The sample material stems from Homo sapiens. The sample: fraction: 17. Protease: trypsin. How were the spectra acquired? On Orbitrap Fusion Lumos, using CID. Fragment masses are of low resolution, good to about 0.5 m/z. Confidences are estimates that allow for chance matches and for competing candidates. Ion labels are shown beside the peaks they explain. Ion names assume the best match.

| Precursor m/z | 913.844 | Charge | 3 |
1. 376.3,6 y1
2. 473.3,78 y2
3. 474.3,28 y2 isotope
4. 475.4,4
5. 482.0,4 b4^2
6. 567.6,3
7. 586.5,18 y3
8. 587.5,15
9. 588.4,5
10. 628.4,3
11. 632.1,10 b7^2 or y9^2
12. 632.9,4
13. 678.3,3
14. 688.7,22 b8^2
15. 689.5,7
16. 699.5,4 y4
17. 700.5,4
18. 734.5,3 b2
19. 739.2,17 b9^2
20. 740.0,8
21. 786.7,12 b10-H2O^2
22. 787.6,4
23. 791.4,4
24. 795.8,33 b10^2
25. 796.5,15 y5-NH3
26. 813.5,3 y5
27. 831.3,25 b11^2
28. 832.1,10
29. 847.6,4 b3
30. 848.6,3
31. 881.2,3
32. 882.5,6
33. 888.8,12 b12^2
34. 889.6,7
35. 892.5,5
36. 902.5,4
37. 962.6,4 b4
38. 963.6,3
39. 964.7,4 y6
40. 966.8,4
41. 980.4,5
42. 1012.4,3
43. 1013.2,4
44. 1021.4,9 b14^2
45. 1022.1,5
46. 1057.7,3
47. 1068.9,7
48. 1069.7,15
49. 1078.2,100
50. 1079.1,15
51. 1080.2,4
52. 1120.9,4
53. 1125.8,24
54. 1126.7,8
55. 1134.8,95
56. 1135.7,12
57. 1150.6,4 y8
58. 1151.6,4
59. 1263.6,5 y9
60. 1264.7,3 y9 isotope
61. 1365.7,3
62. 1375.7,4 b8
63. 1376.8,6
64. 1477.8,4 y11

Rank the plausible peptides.
(+229.16)-K(+229.16)FLDGNELTLADC(+47.98)NLLPK(+229.16) [high]

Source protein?
Chloride intracellular channel protein 1 (CLIC1, O00299), residues 166 to 183.

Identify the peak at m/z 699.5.
m/z 699.5 corresponds to y4, i.e. the last 4 residues (LLPK), charge 1+.